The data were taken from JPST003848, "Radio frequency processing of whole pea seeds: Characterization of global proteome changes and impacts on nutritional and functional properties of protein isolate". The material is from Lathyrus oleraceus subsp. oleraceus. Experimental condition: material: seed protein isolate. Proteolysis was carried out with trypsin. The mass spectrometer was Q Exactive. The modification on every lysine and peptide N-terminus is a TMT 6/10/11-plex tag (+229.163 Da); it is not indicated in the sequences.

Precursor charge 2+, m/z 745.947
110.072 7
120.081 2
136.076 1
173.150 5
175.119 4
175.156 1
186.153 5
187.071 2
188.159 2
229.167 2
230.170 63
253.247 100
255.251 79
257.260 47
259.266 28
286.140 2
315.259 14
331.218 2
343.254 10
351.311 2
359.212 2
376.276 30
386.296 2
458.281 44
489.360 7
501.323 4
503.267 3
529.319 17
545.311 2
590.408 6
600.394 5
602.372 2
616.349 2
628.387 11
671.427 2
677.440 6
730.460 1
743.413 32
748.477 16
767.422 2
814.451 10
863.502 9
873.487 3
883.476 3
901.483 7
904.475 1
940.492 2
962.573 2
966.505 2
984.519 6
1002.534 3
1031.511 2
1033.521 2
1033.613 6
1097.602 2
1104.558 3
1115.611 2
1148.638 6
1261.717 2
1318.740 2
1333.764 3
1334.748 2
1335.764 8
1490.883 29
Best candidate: IDAVDASTIK - 99%
Modified residues: only the fixed ones
Monoisotopic mass: 1489.8758 Da
Cleavages seen: 9 of 9
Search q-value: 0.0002
Species: Pisum sativum
Order not fixed by the main ion series: none
Ions assigned: y1 at 376.276, y2 at 489.360, y3 at 590.408, y4 at 677.440, y5 at 748.477, y6 at 863.502, y7 at 962.573, y8 at 1033.613, y9 at 1148.638, b1 at 343.254, b2 at 458.281, b3 at 529.319, b4 at 628.387, b5 at 743.413, b6 at 814.451, b7 at 901.483, b8 at 1002.534, b9 at 1115.611, y5-18 at 730.460, b7-18 at 883.476, b8-18 at 984.519, b9-18 at 1097.602, a1 at 315.259, a3 at 501.323, a4 at 600.394, a7 at 873.487, prec at 1490.883, internal DAV at 286.140, whole tag at 230.170